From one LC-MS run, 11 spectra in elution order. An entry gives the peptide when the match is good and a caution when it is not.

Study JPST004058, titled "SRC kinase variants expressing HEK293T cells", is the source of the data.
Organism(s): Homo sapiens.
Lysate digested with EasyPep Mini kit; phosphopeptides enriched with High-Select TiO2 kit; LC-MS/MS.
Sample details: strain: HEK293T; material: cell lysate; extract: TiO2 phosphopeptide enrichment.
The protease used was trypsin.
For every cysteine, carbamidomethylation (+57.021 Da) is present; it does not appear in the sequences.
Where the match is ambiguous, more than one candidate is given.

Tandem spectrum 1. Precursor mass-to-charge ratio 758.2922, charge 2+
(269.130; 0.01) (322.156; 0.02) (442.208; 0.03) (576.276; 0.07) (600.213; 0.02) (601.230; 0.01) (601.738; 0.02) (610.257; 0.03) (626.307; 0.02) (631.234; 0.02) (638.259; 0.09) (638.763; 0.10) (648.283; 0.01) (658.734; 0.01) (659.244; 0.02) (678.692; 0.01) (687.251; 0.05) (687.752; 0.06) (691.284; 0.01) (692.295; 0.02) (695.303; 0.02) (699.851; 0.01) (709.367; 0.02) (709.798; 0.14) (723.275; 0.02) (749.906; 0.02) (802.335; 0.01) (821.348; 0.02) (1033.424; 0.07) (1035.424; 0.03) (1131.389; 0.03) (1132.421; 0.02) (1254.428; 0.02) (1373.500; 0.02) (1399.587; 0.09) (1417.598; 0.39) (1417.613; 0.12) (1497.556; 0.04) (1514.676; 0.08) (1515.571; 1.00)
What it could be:
1. AAGGGAGSS[Phospho]EDDAQSR 0.55
2. AAGGGAGS[Phospho]SEDDAQSR 0.35
The peaks do not settle the modification site.
Interpreted peaks (top candidate): 442.21 -> b7; 576.28 -> y5; 638.26 -> y14-98(2+); 638.76 -> y14-98(2+)+i; 658.73 -> y13(2+); 687.25 -> y14(2+); 687.75 -> y14(2+)+i; 802.34 -> y7-18; 1033.42 -> y10-98; 1131.39 -> y10; 1254.43 -> b14; 1373.50 -> y14; 1515.57 -> prec

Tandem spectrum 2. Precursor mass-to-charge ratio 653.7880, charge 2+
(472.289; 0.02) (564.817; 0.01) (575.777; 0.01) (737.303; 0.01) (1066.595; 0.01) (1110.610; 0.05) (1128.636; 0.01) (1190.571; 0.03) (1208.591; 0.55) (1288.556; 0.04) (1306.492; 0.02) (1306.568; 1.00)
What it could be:
1. S[Phospho]RSRTS[Phospho]PVTR 0.25
2. SRS[Phospho]RTS[Phospho]PVTR 0.20
3. SRSRT[Phospho]S[Phospho]PVTR 0.05
4. S[Phospho]RS[Phospho]RTSPVTR 0.05
The peaks do not settle the modification site.
Interpreted peaks (top candidate): 472.29 -> y4; 737.30 -> b6-98; 1306.57 -> prec

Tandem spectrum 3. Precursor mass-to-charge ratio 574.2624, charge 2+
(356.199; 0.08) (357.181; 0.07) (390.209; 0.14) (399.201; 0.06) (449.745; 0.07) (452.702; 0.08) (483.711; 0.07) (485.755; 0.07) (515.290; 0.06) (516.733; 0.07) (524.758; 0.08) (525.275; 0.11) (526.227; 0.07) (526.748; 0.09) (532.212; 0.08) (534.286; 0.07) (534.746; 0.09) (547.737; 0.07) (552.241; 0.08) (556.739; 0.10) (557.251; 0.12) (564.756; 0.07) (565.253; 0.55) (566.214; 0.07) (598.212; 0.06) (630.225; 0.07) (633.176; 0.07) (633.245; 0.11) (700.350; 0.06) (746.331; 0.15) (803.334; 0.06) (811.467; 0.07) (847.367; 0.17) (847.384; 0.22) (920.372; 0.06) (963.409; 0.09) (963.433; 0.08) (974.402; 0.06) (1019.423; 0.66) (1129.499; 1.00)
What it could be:
1. KGDTIY[Phospho]NTR 0.99
Elemental formula: C45H75N14O19P | Calculated mass: 1146.5071 Da | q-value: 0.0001 | Order not shown by the fragments: G2-D3, N7-R9
Interpreted peaks: 390.21 -> y3; 515.29 -> b5; 525.28 -> prec-98(2+); 565.25 -> prec-18(2+); 633.25 -> y4; 746.33 -> y5; 847.37 -> y6; 1019.42 -> y8

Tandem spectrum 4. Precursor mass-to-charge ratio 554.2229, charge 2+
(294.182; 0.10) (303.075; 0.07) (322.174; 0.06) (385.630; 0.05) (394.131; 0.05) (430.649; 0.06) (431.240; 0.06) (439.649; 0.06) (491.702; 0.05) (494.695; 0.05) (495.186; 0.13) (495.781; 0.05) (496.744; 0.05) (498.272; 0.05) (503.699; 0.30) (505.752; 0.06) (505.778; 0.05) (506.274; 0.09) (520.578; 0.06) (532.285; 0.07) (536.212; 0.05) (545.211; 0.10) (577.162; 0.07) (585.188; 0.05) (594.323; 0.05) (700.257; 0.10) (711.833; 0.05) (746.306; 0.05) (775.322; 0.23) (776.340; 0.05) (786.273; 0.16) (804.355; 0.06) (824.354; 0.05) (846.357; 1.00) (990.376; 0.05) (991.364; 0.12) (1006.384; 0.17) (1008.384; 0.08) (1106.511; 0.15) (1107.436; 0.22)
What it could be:
1. TCAY[Phospho]THFK 0.99
Elemental formula: C46H67N12O16PS | Calculated mass: 1106.4256 Da | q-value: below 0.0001 | Order not shown by the fragments: F7-K8
Interpreted peaks: 294.18 -> y2; 431.24 -> y3; 494.70 -> y7-18(2+); 495.19 -> y7-17(2+); 503.70 -> y7(2+); 532.29 -> y4; 545.21 -> prec-18(2+); 775.32 -> y5; 846.36 -> y6; 1006.38 -> y7; 1107.44 -> prec

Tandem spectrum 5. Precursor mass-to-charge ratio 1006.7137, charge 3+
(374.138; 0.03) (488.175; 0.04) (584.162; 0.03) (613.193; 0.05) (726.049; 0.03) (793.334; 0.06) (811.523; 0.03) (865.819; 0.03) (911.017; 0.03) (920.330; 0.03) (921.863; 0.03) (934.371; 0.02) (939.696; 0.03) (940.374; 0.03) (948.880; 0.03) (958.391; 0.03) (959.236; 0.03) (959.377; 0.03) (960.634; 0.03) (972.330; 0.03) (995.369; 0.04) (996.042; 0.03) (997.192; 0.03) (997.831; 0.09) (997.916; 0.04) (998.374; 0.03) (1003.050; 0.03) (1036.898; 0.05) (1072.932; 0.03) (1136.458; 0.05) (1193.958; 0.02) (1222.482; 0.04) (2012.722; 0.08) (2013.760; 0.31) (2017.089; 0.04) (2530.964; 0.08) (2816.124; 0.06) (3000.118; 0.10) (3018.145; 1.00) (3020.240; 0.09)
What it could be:
1. DSGNNSGDQATEEEEGGYSCGTAESHDSK 0.90
Elemental formula: C115H172N36O58S | Calculated mass: 3017.1337 Da | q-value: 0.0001 | Order not shown by the fragments: D1-S2, G3-N4, Q9-A10, T11-E12, E13-K29
Interpreted peaks: 374.14 -> b4; 488.18 -> b5; 921.86 -> y17(2+); 1036.90 -> y19(2+); 1136.46 -> y21(2+); 1193.96 -> y22(2+); 1222.48 -> y23(2+); 2530.96 -> y24; 2816.12 -> y27; 3018.15 -> prec

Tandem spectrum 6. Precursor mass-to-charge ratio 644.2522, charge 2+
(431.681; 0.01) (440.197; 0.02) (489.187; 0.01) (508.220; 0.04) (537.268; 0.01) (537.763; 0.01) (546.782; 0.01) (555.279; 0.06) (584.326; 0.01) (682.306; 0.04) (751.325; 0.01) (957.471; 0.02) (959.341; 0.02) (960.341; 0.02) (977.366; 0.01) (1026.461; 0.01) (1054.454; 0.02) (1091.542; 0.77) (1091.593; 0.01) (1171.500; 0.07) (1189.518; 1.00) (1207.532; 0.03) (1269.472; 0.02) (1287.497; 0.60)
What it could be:
1. YFQS[Phospho]PSRS[Phospho]R 0.55
2. YFQS[Phospho]PS[Phospho]RSR 0.35
The peaks do not settle the modification site.
Interpreted peaks (top candidate): 440.20 -> y7-98(2+); 489.19 -> y7(2+); 508.22 -> b4-98; 584.33 -> y5-98; 682.31 -> y5; 751.33 -> y6-98; 959.34 -> y7-18; 960.34 -> y7-17; 977.37 -> y7; 1026.46 -> y8-98; 1287.50 -> prec

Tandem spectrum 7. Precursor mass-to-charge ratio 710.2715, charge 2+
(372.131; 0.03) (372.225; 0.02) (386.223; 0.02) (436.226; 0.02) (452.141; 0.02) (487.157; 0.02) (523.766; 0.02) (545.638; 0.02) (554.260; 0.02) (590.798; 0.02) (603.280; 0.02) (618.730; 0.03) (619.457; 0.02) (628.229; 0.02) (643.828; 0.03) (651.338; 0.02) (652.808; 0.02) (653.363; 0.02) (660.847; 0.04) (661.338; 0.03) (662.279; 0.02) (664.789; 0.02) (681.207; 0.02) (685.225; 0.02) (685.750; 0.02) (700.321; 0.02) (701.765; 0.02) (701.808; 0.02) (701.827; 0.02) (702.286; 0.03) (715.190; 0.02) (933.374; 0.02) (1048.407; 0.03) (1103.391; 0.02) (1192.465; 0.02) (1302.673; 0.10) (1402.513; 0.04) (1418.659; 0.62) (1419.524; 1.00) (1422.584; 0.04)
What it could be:
1. Y[Phospho]KDES[Phospho]DYALR 0.50
2. Y[Phospho]KDESDY[Phospho]ALR 0.40
The peaks do not settle the modification site.
Interpreted peaks (top candidate): 372.13 -> b2; 487.16 -> b3; 685.23 -> b5-98; 701.77 -> prec-17(2+); 933.37 -> y7; 1048.41 -> y8; 1419.52 -> prec

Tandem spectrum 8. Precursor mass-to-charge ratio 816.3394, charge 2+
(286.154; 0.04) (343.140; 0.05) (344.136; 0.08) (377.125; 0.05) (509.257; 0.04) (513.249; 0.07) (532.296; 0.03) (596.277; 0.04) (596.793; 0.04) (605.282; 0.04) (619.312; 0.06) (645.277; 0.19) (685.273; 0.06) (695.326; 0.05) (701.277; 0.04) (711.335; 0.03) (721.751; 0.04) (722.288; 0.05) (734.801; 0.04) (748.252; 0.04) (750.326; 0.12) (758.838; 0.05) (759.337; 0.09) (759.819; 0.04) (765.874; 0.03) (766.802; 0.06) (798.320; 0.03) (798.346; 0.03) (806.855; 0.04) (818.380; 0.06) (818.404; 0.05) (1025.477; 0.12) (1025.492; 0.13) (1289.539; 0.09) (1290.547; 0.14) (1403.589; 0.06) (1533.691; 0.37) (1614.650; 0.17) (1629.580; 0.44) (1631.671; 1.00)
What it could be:
1. NNNPS[Phospho]PPPDSDLER 0.90
Elemental formula: C63H99N20O29P | Calculated mass: 1630.6624 Da | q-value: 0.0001 | Order not shown by the fragments: P4-S5, P6-D9, S10-R14
Interpreted peaks: 286.15 -> y2-18; 343.14 -> b3; 513.25 -> y9(2+); 596.28 -> y11-98(2+); 619.31 -> y5; 645.28 -> y11(2+); 750.33 -> y13-18(2+); 1025.49 -> y9; 1289.54 -> y11; 1290.55 -> y11+i; 1403.59 -> y12; 1631.67 -> prec

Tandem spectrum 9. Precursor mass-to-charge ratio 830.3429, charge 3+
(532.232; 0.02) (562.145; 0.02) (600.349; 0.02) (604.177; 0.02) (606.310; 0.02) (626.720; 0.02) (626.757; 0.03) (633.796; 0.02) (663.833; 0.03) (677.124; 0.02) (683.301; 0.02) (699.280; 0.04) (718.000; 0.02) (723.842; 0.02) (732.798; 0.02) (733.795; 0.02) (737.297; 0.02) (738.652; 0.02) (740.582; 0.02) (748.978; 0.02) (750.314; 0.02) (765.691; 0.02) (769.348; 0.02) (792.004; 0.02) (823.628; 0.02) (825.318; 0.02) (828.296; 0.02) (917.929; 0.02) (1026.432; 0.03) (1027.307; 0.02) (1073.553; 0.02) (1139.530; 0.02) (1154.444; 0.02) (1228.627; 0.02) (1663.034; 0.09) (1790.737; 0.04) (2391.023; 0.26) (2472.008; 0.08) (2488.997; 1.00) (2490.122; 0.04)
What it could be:
1. [Gln->pyro-Glu]-QESCS[Phospho]PHHPQVLAQQGSGSS[Phospho]PK 0.30
2. [Gln->pyro-Glu]-QES[Phospho]CSPHHPQVLAQQGSGSS[Phospho]PK 0.10
3. [Gln->pyro-Glu]-QESCS[Phospho]PHHPQVLAQQGSGS[Phospho]SPK 0.10
4. [Gln->pyro-Glu]-QESCS[Phospho]PHHPQVLAQQGS[Phospho]GSSPK 0.05
The peaks do not settle the modification site.
Interpreted peaks (top candidate): 626.76 -> b11-98(2+); 683.30 -> b12-98(2+); 699.28 -> y7; 723.84 -> y14-17(2+); 750.31 -> y20(3+); 917.93 -> y17(2+); 1026.43 -> y10; 1139.53 -> y11; 1790.74 -> b15; 2489.00 -> prec

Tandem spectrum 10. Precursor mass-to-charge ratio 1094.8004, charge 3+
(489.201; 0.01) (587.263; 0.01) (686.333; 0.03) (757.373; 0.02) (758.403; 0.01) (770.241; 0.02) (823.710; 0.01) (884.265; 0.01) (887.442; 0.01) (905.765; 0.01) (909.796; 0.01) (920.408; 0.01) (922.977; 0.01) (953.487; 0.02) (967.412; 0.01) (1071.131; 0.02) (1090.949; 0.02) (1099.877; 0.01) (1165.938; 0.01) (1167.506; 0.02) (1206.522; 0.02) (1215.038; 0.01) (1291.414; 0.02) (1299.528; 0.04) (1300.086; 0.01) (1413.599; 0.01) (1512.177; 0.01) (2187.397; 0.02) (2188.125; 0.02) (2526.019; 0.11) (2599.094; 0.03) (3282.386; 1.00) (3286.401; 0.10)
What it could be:
1. VSAEAEVAPVS[Phospho]PEVTQEVVEEHCAS[Phospho]PEDK 0.50
2. VSAEAEVAPVSPEVT[Phospho]QEVVEEHCAS[Phospho]PEDK 0.05
The peaks do not settle the modification site.
Interpreted peaks (top candidate): 587.26 -> b6; 686.33 -> b7; 757.37 -> b8; 953.49 -> b10; 2526.02 -> y21; 3282.39 -> prec

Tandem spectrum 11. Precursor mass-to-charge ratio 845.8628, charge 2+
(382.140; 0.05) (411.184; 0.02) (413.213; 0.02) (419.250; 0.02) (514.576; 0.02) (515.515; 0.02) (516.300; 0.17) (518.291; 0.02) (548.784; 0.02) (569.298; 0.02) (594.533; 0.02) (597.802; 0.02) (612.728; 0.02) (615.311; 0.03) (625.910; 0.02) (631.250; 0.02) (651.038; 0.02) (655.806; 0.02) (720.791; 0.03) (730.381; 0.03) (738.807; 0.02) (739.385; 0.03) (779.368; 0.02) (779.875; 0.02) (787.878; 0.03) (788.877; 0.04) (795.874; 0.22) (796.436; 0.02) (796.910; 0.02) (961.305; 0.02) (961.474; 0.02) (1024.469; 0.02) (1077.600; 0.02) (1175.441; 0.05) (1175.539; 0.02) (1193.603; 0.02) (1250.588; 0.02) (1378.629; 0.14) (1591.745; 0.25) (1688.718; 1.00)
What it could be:
1. TIS[Phospho]PSTS[Phospho]NNIPLMR 0.90
Elemental formula: C64H113N19O28P2S | Calculated mass: 1689.7198 Da | Order not shown by the fragments: T1-I2, P4-T6, S7-I10, L12-R14
Interpreted peaks: 382.14 -> b3; 419.25 -> y3; 516.30 -> y4; 569.30 -> b6-98; 738.81 -> y12(2+); 1024.47 -> y8; 1175.44 -> b10; 1378.63 -> y12-98